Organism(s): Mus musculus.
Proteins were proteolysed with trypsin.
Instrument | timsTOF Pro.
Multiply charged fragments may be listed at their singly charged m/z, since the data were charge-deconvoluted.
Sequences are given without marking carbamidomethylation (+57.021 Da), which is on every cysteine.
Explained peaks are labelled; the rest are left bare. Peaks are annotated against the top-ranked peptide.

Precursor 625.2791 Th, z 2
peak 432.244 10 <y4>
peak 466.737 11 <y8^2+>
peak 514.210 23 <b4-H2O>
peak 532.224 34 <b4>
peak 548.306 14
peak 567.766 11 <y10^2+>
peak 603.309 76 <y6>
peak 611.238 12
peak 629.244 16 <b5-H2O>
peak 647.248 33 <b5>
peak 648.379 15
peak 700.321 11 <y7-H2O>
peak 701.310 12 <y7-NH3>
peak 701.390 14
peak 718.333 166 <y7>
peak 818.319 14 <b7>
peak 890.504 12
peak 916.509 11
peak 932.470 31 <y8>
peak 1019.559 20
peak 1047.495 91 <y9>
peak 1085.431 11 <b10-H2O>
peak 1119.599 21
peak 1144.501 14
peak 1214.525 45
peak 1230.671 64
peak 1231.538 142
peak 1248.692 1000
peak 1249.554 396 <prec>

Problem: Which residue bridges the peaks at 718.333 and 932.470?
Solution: Difference 214.137, in line with lysine (K) with hydroxyisobutyrylation (residue mass 214.132).

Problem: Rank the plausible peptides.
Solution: DSDK(+86.04)DGNGDLK
Chance of being right: 90%

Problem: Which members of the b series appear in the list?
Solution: b4, b5 and b7.